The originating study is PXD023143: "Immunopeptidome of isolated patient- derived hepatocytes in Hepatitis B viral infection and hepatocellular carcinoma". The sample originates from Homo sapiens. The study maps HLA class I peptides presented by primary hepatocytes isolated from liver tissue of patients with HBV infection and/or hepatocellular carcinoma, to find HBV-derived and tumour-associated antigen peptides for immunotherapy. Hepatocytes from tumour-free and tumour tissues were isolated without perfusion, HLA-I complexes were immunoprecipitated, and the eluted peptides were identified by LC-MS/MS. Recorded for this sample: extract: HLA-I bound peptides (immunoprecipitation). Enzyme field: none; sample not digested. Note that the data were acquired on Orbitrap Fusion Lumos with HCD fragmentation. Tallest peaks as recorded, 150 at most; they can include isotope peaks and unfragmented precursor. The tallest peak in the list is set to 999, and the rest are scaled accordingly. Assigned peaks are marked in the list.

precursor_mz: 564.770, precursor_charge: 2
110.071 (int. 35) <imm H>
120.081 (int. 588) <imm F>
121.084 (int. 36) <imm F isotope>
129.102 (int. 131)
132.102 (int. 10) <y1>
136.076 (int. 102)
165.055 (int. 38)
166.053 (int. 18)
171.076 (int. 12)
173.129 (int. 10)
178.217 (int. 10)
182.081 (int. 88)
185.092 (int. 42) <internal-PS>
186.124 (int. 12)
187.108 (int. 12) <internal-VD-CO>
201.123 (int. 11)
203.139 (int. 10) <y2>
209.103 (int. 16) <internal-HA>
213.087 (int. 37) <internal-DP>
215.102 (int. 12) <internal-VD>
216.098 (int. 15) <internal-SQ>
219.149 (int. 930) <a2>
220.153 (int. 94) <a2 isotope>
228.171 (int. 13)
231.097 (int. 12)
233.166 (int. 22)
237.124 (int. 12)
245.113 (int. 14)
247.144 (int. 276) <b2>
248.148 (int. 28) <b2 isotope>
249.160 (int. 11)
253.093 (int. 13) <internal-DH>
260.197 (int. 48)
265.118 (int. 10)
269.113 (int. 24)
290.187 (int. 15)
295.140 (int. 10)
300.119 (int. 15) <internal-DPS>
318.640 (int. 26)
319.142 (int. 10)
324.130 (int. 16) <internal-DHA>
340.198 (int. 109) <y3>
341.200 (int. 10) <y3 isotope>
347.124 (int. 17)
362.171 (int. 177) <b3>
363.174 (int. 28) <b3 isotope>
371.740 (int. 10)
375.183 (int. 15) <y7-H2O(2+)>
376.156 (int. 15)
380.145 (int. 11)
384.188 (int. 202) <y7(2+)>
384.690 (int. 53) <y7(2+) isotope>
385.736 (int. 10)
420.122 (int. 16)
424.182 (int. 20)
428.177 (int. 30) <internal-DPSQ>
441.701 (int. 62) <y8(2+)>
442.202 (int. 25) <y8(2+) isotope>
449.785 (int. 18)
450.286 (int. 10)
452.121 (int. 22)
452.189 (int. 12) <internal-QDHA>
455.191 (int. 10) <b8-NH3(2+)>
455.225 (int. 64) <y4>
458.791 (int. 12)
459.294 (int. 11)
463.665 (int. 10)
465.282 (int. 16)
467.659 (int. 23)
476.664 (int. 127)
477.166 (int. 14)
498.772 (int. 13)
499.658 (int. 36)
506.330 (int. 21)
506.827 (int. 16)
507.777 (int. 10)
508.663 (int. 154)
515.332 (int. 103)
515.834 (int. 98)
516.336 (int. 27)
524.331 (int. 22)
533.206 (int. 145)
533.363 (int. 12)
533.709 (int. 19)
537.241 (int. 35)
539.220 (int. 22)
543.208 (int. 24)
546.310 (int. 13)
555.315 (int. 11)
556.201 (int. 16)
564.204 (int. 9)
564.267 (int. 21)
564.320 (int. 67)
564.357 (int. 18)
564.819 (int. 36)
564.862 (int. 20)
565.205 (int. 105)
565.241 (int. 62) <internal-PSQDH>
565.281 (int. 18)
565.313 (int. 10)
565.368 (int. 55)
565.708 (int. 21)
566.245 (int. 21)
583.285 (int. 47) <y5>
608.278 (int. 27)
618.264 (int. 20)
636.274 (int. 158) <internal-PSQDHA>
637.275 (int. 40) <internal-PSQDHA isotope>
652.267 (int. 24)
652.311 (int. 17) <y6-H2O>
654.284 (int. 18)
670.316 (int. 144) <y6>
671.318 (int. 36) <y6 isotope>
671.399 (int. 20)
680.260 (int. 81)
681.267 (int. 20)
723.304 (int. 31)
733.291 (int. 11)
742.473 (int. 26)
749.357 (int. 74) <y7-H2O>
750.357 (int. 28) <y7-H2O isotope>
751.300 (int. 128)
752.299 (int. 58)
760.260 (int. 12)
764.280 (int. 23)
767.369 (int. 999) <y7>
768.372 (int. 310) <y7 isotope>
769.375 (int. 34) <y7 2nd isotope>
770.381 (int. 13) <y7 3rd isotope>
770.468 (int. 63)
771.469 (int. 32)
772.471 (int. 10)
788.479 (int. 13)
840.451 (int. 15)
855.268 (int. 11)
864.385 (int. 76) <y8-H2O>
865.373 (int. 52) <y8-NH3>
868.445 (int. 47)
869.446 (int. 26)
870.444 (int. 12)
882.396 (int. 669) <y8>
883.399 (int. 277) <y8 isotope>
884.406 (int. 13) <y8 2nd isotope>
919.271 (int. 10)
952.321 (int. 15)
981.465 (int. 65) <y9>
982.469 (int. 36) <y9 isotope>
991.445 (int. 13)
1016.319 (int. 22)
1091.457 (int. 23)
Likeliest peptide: FVDPSQDHAL
Posterior probability: 99%
Other candidates: n/a
Explained intensity: 67%
Order taken from the database: none